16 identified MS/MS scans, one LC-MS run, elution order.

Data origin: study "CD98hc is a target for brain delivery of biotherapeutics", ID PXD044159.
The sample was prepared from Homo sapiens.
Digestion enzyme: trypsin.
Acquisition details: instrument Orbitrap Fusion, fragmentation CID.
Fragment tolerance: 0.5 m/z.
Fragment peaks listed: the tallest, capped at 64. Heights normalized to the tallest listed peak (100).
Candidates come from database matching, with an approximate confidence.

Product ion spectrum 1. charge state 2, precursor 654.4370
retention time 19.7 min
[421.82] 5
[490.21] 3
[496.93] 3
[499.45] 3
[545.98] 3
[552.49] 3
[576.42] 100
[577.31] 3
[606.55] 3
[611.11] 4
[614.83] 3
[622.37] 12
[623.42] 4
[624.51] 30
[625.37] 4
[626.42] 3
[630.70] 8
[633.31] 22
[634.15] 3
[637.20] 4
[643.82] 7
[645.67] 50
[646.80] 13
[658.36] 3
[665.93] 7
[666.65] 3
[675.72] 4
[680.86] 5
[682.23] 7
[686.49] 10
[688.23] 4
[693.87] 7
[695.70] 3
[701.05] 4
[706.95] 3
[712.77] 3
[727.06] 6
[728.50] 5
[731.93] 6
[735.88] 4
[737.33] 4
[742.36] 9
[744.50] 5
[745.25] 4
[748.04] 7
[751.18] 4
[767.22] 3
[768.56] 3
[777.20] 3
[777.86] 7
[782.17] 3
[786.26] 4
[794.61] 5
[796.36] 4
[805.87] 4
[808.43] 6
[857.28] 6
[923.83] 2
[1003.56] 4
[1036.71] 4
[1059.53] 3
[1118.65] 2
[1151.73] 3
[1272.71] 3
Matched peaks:
mz,ion
622.37,y5
686.49,b2
1036.71,b5
645.67,precursor-H2O++
623.42,y5 13C
Likeliest peptide: [TMT6plex]-VK[TMT6plex]PPRPR (90%)
Elemental formula: C54[13C]8H108N16[15N]2O12 | Mass error: -0.7 ppm | Source protein: Band 4.1-like protein 1 (EPB41L1, Q9H4G0) | Neutral mass: 1306.859 Da

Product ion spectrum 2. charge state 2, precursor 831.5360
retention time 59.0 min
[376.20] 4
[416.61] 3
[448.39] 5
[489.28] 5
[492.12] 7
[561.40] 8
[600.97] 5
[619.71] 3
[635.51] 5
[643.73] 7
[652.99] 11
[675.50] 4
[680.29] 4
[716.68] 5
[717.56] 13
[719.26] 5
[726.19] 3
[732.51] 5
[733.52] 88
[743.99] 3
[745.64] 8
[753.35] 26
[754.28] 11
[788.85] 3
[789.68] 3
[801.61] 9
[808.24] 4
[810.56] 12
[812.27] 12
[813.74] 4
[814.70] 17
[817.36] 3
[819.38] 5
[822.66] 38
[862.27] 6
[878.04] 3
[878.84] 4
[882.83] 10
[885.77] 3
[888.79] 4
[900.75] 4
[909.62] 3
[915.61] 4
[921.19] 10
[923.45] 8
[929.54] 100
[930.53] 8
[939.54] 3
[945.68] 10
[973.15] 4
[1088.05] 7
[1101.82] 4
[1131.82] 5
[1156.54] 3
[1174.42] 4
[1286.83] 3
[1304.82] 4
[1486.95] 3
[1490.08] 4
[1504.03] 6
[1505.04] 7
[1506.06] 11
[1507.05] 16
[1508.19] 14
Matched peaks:
mz,ion
376.20,y1
733.52,y2
945.68,y4
1101.82,y5
448.39,b2
561.40,b3
717.56,b4
814.70,b5
929.54,b6
1286.83,b7
822.66,precursor-H2O++
930.53,b6 13C
Likeliest peptide: [TMT6plex]-FAIRPDK[TMT6plex]K[TMT6plex] (99%)
Elemental formula: C69[13C]12H135N16[15N]3O17 | Mass error: -1.4 ppm | Source protein: NADH-cytochrome b5 reductase 3 (CYB5R3, P00387) | Neutral mass: 1661.057 Da

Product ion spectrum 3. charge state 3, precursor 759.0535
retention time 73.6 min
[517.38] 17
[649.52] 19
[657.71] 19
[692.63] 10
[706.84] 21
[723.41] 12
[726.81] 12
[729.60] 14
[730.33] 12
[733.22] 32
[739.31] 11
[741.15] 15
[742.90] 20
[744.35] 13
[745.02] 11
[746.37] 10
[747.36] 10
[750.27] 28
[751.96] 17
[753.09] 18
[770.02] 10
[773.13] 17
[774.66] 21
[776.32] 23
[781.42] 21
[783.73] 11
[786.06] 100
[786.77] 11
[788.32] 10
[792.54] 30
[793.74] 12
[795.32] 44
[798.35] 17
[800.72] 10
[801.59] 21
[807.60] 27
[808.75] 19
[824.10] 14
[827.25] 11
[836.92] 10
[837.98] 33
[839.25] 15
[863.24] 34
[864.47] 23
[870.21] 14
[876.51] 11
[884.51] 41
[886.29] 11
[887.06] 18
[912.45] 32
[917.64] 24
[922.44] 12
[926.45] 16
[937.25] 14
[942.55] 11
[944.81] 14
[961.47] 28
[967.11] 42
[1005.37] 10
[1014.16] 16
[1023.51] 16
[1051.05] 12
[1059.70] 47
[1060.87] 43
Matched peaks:
mz,ion
917.64,y15++
967.11,y16++
961.47,b6
922.44,b14++
1051.05,b16++
Likeliest peptide: [TMT6plex]-LVC[Carbamidomethyl]AQC[Carbamidomethyl]PPGTFVQRPC[Carbamidomethyl]R (90%)
Elemental formula: C94[13C]4H160N29[15N]O26S3 | Mass error: -0.0 ppm | Source protein: Tumor necrosis factor receptor superfamily member 6B (TNFRSF6B, O95407) | Neutral mass: 2274.139 Da

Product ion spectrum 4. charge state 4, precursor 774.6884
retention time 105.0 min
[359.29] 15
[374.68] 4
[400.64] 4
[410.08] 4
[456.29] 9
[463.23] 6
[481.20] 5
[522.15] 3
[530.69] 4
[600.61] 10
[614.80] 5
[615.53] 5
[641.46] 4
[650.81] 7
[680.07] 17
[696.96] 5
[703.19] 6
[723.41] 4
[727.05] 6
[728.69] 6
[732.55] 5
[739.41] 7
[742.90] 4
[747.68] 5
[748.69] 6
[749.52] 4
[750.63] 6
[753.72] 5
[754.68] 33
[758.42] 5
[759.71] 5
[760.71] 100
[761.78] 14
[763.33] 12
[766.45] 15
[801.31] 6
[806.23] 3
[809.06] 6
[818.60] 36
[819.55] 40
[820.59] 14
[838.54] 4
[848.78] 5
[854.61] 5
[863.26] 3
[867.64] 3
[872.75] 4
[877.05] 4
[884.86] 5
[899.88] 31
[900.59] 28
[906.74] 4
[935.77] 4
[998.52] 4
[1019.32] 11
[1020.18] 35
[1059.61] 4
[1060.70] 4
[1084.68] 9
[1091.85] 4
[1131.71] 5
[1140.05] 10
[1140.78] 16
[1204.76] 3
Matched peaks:
mz,ion
1204.76,y12
899.88,y19++
1019.32,y22++
680.07,y22+++
1140.05,y25++
456.29,b2
747.68,b5
818.60,b6
760.71,b15-H2O++
Likeliest peptide: [TMT6plex]-LLPPPAPGSPAAPAAVSPAAGQPRPPAPASR (85%)
Elemental formula: C137[13C]4H228N39[15N]O38 | Mass error: +0.1 ppm | Source protein: Serine/threonine-protein kinase SIK3 (SIK3, Q9Y2K2) | Neutral mass: 3094.724 Da

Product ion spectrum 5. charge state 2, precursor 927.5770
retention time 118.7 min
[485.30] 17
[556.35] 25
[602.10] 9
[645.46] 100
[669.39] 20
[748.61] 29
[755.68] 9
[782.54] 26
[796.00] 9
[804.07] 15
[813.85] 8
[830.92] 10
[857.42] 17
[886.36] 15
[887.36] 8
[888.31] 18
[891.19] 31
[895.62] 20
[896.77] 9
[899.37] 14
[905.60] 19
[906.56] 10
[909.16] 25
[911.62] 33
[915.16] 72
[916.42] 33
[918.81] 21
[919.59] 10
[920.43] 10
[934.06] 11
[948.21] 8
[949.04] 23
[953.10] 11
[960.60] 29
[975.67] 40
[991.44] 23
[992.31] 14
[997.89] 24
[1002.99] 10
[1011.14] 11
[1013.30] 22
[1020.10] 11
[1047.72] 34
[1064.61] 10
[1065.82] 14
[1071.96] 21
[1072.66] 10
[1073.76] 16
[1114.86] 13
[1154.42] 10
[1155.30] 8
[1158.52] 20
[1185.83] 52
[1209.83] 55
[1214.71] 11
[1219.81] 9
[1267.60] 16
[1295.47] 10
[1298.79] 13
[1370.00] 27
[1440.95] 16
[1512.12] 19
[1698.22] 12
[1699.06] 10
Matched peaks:
mz,ion
645.46,y3
857.42,y5
1072.66,y7
1185.83,y8
1298.79,y9
1370.00,y10
1440.95,y11
1512.12,y12
485.30,b3
556.35,b4
669.39,b5
782.54,b6
997.89,b8
1209.83,b10
918.81,precursor-H2O++
Likeliest peptide: [TMT6plex]-IAAAILNTPDLRK[TMT6plex] (90%)
Elemental formula: C78[13C]8H150N20[15N]2O22 | Mass error: -5.9 ppm | Source protein: Aspartate aminotransferase, mitochondrial (GOT2, P00505) | Neutral mass: 1853.139 Da

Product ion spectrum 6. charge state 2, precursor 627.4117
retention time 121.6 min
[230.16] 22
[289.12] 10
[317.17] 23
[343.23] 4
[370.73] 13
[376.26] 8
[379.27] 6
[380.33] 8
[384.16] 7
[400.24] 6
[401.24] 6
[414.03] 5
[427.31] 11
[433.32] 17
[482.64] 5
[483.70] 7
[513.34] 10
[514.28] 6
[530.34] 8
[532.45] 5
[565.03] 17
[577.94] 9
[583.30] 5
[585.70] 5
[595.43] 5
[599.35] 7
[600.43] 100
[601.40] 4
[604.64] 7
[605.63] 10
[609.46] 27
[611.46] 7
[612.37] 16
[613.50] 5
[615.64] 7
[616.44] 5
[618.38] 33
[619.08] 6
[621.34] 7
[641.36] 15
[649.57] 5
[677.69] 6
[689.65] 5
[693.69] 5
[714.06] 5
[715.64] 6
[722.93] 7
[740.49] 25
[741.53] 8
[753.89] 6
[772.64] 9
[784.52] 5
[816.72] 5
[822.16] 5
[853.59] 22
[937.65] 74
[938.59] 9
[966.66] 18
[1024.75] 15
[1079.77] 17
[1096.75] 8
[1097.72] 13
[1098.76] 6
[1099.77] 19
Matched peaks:
mz,ion
401.24,y3
741.53,y6
937.65,y8
317.17,b1
513.34,b3
641.36,b4
740.49,b5
853.59,b6
966.66,b7
1079.77,b8
595.43,y5-H2O
289.12,a1
618.38,precursor-H2O++
938.59,y8 13C
Likeliest peptide: [TMT6plex]-SPVQVILLR (99%)
Elemental formula: C55[13C]4H105N14[15N]O14 | Mass error: +1.5 ppm | Source protein: Transmembrane protein 201 (TMEM201, Q5SNT2) | Neutral mass: 1252.809 Da

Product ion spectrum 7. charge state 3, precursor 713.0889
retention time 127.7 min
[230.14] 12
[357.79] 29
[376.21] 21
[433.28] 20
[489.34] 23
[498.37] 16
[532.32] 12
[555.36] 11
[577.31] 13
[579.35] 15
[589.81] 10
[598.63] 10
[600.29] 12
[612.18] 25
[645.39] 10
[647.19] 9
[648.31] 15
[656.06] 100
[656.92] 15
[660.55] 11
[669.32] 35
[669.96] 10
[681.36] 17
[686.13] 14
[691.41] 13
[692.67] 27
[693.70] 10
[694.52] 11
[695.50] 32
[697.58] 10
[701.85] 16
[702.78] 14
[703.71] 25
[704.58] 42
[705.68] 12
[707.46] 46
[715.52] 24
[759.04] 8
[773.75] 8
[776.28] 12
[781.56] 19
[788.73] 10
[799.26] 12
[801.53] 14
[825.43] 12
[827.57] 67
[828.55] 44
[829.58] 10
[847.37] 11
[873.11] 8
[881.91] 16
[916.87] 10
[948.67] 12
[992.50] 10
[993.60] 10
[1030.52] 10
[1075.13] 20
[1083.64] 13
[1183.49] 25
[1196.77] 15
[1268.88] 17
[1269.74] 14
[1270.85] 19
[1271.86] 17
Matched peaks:
mz,ion
376.21,y1
489.34,y2
801.53,y5
656.06,y10++
577.31,b3
827.57,b5
498.37,b7++
612.18,b9++
669.32,b10++
825.43,b13++
881.91,b14++
357.79,b4++ or y4++
707.46,precursor-H2O+++
828.55,b5 13C
Likeliest peptide: [TMT6plex]-FTVHIPALNNSPQLK[TMT6plex] (99%)
Elemental formula: C93[13C]8H163N23[15N]2O25 | Mass error: -0.6 ppm | Source protein: Sorting nexin-15 (SNX15, Q9NRS6) | Neutral mass: 2136.245 Da

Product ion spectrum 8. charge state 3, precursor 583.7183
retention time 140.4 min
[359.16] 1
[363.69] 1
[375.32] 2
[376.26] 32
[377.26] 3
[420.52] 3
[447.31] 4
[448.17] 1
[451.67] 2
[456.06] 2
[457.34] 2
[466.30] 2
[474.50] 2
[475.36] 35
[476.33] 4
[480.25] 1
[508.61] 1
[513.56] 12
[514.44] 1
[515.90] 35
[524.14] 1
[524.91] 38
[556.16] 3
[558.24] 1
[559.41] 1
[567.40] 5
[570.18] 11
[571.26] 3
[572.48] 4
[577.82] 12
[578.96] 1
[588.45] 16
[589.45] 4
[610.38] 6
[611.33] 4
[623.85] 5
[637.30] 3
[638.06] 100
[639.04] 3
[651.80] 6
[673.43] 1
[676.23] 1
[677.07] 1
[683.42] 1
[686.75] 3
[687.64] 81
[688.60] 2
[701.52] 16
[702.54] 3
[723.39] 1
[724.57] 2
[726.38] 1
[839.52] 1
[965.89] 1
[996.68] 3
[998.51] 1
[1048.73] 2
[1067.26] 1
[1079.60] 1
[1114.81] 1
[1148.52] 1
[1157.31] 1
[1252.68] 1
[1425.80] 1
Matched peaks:
mz,ion
376.26,y1
475.36,y2
588.45,y3
701.52,y4
524.91,b8++
638.06,b10++
687.64,b11++
515.90,b8-H2O++
572.48,b9-H2O++
377.26,y1 13C
476.33,y2 13C
589.45,y3 13C
702.54,y4 13C
Likeliest peptide: [TMT6plex]-HIPSLATVILVK[TMT6plex] (99%)
Elemental formula: C77[13C]8H147N17[15N]2O19 | Mass error: +0.1 ppm | Source protein: Calcium/calmodulin-dependent protein kinase kinase 2 (CAMKK2, Q96RR4) | Neutral mass: 1748.133 Da

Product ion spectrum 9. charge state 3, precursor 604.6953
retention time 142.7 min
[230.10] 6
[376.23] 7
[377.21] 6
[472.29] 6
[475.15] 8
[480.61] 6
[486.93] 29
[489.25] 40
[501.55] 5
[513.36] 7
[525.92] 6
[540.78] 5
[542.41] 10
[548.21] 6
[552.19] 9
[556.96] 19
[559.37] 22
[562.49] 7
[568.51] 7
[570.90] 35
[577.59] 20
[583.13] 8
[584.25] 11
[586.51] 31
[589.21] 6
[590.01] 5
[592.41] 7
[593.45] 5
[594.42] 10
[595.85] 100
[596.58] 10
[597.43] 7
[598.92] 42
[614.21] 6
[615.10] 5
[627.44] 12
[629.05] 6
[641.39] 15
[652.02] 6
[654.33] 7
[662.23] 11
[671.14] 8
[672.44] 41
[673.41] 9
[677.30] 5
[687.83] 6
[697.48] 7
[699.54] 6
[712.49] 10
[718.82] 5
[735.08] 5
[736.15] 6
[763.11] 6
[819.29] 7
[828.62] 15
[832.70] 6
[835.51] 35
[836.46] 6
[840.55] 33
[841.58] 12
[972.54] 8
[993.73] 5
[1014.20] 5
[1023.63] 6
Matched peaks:
mz,ion
472.29,y4
559.37,y5
672.44,y6
835.51,y7
972.54,y8
486.93,y8++
586.51,y10++
513.36,b3
641.39,b5
712.49,b6
840.55,b7
489.25,b8++
570.90,b9++
627.44,b10++
671.14,b11++
763.11,b13++
598.92,precursor-H2O+++
673.41,y6 13C
836.46,y7 13C
841.58,b7 13C
Likeliest peptide: [TMT6plex]-IAVAGAQHYLSAILR (99%)
Elemental formula: C80[13C]4H139N22[15N]O21 | Mass error: +1.1 ppm | Source protein: Phosphofurin acidic cluster sorting protein 2 (PACS2, Q86VP3) | Neutral mass: 1811.064 Da

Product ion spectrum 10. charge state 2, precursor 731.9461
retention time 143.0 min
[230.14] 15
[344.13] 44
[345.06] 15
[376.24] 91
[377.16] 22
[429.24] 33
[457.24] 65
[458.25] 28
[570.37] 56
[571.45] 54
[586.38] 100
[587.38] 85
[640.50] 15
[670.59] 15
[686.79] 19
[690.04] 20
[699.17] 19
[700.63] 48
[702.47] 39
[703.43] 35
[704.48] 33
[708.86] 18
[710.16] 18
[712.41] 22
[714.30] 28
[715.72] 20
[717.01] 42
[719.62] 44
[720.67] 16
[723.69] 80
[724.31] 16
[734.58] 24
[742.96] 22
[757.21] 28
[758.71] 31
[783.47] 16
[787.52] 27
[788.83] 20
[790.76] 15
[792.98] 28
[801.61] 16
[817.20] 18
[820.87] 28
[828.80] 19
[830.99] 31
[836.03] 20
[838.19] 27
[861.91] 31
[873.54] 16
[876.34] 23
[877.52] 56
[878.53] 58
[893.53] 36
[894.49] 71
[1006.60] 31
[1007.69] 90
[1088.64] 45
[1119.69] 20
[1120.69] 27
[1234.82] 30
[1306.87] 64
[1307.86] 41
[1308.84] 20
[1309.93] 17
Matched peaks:
mz,ion
376.24,y1
586.38,y3
893.53,y5
1006.60,y6
1119.69,y7
344.13,b1
457.24,b2
570.37,b3
877.52,b5
712.41,b4-H2O
429.24,a2
377.16,y1 13C
Likeliest peptide: [TMT6plex]-NILC[Carbamidomethyl]FPIK[TMT6plex] (95%)
Elemental formula: C63[13C]8H117N13[15N]2O15S | Mass error: -0.5 ppm | Source protein: cGMP-dependent 3',5'-cyclic phosphodiesterase (PDE2A, O00408) | Neutral mass: 1461.878 Da

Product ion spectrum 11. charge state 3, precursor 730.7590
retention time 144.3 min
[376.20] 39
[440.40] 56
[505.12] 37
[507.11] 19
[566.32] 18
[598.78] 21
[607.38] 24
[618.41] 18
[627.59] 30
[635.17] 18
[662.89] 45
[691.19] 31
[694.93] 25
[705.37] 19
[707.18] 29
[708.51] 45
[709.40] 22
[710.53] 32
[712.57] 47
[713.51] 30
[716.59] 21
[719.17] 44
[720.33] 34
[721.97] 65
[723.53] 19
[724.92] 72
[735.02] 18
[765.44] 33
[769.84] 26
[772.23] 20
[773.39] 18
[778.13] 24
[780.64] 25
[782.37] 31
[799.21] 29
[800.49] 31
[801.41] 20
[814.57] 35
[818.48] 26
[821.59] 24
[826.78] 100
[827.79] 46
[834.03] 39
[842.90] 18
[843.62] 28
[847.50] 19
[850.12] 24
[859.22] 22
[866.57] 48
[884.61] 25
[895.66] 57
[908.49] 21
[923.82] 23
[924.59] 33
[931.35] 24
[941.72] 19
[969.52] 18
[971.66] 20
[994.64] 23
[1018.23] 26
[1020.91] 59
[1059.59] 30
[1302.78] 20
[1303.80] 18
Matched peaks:
mz,ion
376.20,y1
618.41,y3
765.44,y4
866.57,y5
994.64,y6
566.32,y7++
924.59,y13++
705.37,b4
818.48,b5
1059.59,b7
598.78,b8++
662.89,b9++
843.62,b12++
908.49,b13++
800.49,b5-H2O
778.13,b11-H2O++
724.92,precursor-H2O+++
Likeliest peptide: [TMT6plex]-LQSFLLQHQTFLEK[TMT6plex] (99%)
Elemental formula: C97[13C]8H166N22[15N]2O26 | Mass error: -2.9 ppm | Source protein: Nesprin-1 (SYNE1, Q8NF91) | Neutral mass: 2189.255 Da

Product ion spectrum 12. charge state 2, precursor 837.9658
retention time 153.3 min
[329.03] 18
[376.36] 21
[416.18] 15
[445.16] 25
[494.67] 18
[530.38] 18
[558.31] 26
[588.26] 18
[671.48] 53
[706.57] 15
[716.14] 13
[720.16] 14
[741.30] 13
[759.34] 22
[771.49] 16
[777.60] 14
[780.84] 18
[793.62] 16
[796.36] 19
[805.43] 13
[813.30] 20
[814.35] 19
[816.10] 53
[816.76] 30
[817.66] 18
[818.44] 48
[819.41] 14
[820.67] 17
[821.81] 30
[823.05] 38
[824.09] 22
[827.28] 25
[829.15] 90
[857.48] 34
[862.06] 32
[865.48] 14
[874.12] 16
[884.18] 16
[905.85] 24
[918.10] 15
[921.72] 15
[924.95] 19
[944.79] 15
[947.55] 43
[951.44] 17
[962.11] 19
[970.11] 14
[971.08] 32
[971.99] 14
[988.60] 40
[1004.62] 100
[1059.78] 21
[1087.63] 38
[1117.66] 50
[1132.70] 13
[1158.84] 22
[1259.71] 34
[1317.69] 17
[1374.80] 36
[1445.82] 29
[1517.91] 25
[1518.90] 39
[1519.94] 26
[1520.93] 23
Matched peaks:
mz,ion
416.18,y4
588.26,y6
818.44,y8
1004.62,y9
1117.66,y10
1317.69,y12
1374.80,y13
445.16,b3
558.31,b4
671.48,b5
857.48,b6
988.60,b7
1087.63,b8
1259.71,b10
530.38,a4
829.15,precursor-H2O++
819.41,y8 13C
Likeliest peptide: [TMT6plex]-AGSLLWMVATSPGR (99%)
Elemental formula: C72[13C]4H124N19[15N]O20S | Mass error: +2.7 ppm | Source protein: SUN domain-containing protein 2 (SUN2, Q9UH99) | Neutral mass: 1673.917 Da

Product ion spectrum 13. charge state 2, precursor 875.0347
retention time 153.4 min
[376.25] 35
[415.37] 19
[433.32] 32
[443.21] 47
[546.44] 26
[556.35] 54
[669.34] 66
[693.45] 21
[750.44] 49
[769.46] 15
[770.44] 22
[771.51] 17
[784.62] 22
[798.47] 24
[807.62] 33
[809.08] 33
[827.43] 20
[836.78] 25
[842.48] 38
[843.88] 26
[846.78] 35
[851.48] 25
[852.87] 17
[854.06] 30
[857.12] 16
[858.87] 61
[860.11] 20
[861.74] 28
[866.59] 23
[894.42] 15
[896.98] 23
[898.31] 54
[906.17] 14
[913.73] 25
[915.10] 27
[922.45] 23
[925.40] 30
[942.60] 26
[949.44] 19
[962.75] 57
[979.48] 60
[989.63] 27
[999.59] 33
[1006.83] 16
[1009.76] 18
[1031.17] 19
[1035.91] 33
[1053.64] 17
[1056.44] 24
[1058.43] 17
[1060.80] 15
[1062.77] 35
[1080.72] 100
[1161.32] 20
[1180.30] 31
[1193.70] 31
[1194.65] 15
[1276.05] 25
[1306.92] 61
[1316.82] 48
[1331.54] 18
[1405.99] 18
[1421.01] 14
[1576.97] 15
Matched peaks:
mz,ion
376.25,y1
433.32,y2
546.44,y3
693.45,y4
750.44,y5
851.48,y6
922.45,y7
979.48,y8
1080.72,y9
1193.70,y10
1306.92,y11
1405.99,y12
443.21,b2
556.35,b3
669.34,b4
770.44,b5
827.43,b6
898.31,b7
999.59,b8
1056.44,b9
1316.82,b11
415.37,a2 or y2-H2O
1194.65,y10 13C
Likeliest peptide: [TMT6plex]-NVLLTGATGFLGK[TMT6plex] (99%)
Elemental formula: C75[13C]8H139N17[15N]2O21 | Mass error: -3.1 ppm | Source protein: Fatty acyl-CoA reductase 1 (FAR1, Q8WVX9) | Neutral mass: 1748.055 Da

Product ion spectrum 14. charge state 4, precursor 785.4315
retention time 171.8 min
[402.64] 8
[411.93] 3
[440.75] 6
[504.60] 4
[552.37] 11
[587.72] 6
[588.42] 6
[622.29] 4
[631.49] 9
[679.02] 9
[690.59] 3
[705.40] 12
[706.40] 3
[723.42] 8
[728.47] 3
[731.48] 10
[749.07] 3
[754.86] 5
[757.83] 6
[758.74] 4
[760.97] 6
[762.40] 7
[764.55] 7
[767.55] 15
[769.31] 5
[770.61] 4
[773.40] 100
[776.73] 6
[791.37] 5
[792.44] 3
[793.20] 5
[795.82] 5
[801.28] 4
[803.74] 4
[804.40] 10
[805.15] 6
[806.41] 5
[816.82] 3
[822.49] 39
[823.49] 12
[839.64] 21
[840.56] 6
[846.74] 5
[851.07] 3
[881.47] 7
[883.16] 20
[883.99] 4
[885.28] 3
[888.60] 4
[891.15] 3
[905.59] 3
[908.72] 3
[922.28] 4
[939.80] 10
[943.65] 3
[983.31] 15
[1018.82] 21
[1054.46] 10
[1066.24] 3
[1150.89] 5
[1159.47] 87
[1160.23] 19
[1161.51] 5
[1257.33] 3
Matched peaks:
mz,ion
839.64,y16++
883.16,y17++
939.80,y18++
983.31,y19++
1018.82,y20++
1054.46,y21++
1159.47,y23++
773.40,y23+++
723.42,b5
822.49,b6
552.37,b9++
631.49,b11++
731.48,b13++
1066.24,b20++
705.40,b5-H2O
804.40,b6-H2O or y15++
706.40,b5-H2O 13C
823.49,b6 13C
Likeliest peptide: [TMT6plex]-ATFSSVPLAASISAVSLEVAQPGPSNRPR (90%)
Elemental formula: C135[13C]4H229N38[15N]O43 | Mass error: -2.1 ppm | Source protein: Basement membrane-specific heparan sulfate proteoglycan core protein (HSPG2, P98160) | Neutral mass: 3137.697 Da

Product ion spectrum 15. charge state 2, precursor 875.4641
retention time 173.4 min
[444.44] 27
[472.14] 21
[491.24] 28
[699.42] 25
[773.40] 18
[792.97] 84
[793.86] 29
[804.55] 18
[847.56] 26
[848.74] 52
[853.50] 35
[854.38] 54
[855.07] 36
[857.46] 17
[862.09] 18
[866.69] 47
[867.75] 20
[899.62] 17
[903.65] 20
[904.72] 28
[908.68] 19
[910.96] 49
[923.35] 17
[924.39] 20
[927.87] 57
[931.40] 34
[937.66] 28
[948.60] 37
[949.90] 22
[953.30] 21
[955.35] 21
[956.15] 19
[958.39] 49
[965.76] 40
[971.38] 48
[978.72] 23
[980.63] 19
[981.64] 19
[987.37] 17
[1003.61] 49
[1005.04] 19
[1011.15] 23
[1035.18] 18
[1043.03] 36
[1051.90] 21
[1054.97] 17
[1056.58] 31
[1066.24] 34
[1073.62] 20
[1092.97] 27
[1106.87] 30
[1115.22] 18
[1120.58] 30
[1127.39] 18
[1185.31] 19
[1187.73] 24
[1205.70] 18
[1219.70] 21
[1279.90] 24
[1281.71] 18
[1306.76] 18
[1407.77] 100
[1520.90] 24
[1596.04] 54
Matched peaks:
mz,ion
699.42,y5
1120.58,y8
1219.70,y9
1306.76,y10
1407.77,y11
444.44,b2
904.72,b6
1281.71,b9-H2O
866.69,precursor-H2O++
Likeliest peptide: [TMT6plex]-ITSVC[Carbamidomethyl]NFFTYIR (90%)
Elemental formula: C78[13C]4H125N18[15N]O21S | Mass error: +0.8 ppm | Source protein: Rab-3A-interacting protein (RAB3IP, Q96QF0) | Neutral mass: 1748.914 Da

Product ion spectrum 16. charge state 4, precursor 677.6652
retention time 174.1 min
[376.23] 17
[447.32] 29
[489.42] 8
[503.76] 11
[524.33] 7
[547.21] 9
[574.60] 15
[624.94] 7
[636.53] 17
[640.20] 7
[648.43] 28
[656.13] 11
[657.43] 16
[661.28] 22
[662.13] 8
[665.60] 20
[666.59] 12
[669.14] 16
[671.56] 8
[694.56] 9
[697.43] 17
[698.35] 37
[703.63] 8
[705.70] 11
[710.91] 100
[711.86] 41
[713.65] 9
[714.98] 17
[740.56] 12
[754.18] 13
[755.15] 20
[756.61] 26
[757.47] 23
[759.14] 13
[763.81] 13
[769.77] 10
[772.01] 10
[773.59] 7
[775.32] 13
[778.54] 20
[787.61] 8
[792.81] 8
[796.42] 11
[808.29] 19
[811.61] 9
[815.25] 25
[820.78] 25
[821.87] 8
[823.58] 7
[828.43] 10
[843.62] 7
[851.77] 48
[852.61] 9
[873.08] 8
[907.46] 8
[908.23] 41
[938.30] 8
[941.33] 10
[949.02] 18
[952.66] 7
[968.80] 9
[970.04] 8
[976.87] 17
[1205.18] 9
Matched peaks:
mz,ion
376.23,y1
489.42,y2
787.61,y5
694.56,y10++
808.29,y12++
851.77,y13++
908.23,y14++
976.87,y15++
657.43,b4
756.61,b5
447.32,b6++
503.76,b7++
661.28,b10++
710.91,b11++
Likeliest peptide: [TMT6plex]-ISNIVHISNLVRPFTLGQLK[TMT6plex] (95%)
Elemental formula: C119[13C]8H213N31[15N]2O31 | Mass error: +0.1 ppm | Source protein: Apoptotic chromatin condensation inducer in the nucleus (ACIN1, Q9UKV3) | Neutral mass: 2706.632 Da